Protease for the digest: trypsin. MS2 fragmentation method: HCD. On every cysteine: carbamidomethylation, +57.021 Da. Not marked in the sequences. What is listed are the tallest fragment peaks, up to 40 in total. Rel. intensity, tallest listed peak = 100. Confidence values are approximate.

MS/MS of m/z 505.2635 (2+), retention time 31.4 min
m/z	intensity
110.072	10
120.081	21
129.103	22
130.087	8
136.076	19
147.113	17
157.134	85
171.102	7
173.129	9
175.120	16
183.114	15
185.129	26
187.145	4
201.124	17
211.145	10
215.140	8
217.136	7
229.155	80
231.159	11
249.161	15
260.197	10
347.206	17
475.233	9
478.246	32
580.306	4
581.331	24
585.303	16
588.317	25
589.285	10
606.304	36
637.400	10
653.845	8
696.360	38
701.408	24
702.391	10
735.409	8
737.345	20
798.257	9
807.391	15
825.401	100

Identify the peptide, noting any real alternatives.
ALEDSSFLK (99%)

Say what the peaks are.
120.081	immonium F
129.103	y1-H2O
130.087	y1-NH3
147.113	y1
157.134	a2
185.129	b2
260.197	y2
581.331	y5
696.360	y6
807.391	y7-H2O
825.401	y7

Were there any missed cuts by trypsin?
None were missed.

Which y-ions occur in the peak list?
y1, y2, y5, y6 and y7.

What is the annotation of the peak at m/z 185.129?
At m/z 185.129 the ion is b2, which denotes the first 2 residues (AL), charge 1+.

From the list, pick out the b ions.
b2.